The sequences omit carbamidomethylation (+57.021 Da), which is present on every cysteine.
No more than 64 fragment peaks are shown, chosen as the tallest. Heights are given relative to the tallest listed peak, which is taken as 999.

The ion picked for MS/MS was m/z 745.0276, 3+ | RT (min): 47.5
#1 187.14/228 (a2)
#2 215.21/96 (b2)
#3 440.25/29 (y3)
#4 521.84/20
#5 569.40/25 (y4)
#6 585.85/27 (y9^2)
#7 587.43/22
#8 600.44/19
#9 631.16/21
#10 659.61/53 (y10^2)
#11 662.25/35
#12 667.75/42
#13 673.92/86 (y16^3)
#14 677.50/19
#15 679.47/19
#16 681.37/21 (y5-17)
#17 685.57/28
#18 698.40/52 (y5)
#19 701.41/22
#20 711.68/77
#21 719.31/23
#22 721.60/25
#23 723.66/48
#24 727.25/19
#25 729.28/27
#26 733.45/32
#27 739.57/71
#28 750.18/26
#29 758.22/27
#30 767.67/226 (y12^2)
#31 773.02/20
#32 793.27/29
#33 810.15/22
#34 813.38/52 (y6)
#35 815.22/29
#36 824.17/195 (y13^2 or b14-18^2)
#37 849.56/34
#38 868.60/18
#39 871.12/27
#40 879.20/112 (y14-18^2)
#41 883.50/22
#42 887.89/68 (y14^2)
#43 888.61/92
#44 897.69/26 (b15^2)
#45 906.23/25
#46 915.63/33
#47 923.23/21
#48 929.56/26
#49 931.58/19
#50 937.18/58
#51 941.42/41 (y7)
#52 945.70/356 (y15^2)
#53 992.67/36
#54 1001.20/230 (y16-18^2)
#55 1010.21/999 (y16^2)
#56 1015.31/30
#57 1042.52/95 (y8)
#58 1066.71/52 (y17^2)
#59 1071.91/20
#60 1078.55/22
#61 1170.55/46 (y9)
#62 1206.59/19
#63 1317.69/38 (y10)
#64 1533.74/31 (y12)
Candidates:
  TLEDQLSEFKTKDEEHQR - 0.99
Modified residues: none | Chemical formula: C94H149N27O36 | Precursor error: -2.2 ppm | Bonds covered: 13 of 17 | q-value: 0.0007 | Neutral mass: 2232.061 Da | Residues whose order the peaks leave open: Q5-L6, S7-E8, H16-R18

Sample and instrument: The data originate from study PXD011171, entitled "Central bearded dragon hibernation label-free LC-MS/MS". Source species: Pogona vitticeps. Protease used: trypsin. Instrument of acquisition: Orbitrap Fusion Lumos. MS2 resolution: low (0.5 m/z tolerance).